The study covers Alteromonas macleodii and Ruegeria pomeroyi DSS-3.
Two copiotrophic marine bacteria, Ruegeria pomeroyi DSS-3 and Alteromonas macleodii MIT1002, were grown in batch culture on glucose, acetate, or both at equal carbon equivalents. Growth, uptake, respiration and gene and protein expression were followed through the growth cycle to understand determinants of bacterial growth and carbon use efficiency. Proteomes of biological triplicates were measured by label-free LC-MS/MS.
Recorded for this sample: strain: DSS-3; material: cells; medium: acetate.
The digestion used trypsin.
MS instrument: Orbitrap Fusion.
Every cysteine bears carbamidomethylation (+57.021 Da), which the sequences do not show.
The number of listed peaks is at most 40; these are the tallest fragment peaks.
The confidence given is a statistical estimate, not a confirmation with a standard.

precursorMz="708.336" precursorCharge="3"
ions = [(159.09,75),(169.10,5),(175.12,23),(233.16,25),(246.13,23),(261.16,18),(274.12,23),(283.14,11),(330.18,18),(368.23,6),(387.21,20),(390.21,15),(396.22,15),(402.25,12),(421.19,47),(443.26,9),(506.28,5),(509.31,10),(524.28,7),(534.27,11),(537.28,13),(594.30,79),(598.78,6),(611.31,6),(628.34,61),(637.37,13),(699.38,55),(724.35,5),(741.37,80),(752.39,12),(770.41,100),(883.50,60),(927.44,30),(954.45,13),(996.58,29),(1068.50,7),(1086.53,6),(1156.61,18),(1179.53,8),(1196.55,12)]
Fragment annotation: 175.12 is y1; 390.21 is y3; 537.28 is y4; 594.30 is y5; 741.37 is y6; 927.44 is y7; 396.22 is b4; 509.31 is b5; 637.37 is b6; 752.39 is b7; 954.45 is b9; 1068.50 is b10; 1196.55 is b11; 1179.53 is b11-NH3; 368.23 is a4; 169.10 is internal-PA; 283.14 is internal-PAN; 524.28 is internal-PANLQ; 159.09 is Imm-W
Sequence: IPANLQDSDNQWFGFSQR
Match confidence: 99%
Molecular formula: C94H135N27O30 | Explained intensity: 44% | Bonds covered: 12 of 17 | From protein: Ferric iron ABC transporter, periplasmic ferric iron-binding protein (SPO3287, Q5LNC5)
Apparently also in the isolation window: FLCLLAAPEGVAR (2+, m/z 708.89): 261.16 is b2; 402.25 is y4; 421.19 is b3; 534.27 is b4; 628.34 is y6; 699.38 is y7; 770.41 is y8; 883.50 is y9; 996.58 is y10; 1156.61 is y11